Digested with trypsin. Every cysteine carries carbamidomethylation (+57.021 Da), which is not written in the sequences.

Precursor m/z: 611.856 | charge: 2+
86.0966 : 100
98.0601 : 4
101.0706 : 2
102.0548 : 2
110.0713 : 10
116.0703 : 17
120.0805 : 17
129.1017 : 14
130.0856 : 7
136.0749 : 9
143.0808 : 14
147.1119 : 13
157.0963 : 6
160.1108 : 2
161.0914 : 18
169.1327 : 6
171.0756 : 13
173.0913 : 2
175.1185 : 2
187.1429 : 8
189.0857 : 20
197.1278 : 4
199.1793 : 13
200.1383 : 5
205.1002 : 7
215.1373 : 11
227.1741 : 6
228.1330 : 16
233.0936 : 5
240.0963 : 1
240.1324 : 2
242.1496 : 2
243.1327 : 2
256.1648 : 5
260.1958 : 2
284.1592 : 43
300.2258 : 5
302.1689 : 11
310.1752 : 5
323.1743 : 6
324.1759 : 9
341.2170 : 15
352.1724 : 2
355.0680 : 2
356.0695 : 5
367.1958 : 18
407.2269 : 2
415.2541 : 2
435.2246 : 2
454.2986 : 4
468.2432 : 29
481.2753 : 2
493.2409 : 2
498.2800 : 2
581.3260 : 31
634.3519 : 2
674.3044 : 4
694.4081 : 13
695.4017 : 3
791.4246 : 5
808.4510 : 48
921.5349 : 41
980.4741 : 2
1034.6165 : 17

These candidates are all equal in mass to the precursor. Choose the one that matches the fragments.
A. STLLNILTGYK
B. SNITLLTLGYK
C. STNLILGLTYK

Answer A: STLLNILTGYK. Matched b and y ions stand at 12 for A, 5 for B and 6 for C.

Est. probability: 0.99
Assigned peaks: 147.11 = y1; 310.18 = y2; 367.20 = y3; 468.24 = y4; 581.33 = y5; 694.41 = y6; 808.45 = y7; 921.53 = y8; 1034.62 = y9; 189.09 = b2; 302.17 = b3; 415.25 = b4; 129.10 = y1-18; 130.09 = y1-17; 791.42 = y7-17; 171.08 = b2-18; 284.16 = b3-18; 161.09 = a2; 187.14 = TL-28 internal; 197.13 = TL-18 internal; 199.18 = LL-28 internal; 200.14 = LN-28 internal; 215.14 = TL internal; 227.17 = LL internal; 228.13 = LN internal; 341.22 = LLN internal; 435.22 = LTGY internal; 454.30 = LLNI internal; 86.10 = imm(L/I); 136.07 = imm(Y)